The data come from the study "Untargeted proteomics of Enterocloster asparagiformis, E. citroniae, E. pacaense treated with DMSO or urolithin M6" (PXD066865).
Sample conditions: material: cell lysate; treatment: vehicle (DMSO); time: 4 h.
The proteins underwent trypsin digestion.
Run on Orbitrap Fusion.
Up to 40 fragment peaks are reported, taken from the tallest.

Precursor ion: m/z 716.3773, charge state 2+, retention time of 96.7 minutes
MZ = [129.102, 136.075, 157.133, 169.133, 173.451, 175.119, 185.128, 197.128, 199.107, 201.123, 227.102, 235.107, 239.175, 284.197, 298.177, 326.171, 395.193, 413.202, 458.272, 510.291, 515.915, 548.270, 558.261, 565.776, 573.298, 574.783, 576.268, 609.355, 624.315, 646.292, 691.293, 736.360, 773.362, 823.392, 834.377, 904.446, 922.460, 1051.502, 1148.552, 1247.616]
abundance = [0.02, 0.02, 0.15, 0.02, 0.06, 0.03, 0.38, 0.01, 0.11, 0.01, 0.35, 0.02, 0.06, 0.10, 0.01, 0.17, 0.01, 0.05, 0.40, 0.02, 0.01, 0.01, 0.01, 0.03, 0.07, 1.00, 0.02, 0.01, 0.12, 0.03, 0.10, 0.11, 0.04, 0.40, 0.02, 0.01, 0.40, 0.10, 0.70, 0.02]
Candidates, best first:
- ALVPEVSYDPVSR (prob. 99%)
Modified residues: none
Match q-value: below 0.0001
Source protein: PurE domain-containing protein (CLOSTASPAR_05205, C0D7F8)
Species: [Clostridium] asparagiforme
What each peak is:
136.075	immonium Y
157.133	a2
169.133	internal VP-CO
175.119	y1
185.128	b2
197.128	internal VP
199.107	internal PE-CO
227.102	internal PE
284.197	b3
326.171	internal VPE
413.202	internal PEVS
458.272	y4
510.291	b5
565.776	y10-H2O++
573.298	y5
574.783	y10++
576.268	internal PEVSY
609.355	b6
624.315	y11++
691.293	internal PEVSYD
736.360	y6
823.392	y7
904.446	y8-H2O
922.460	y8
1051.502	y9
1148.552	y10
1247.616	y11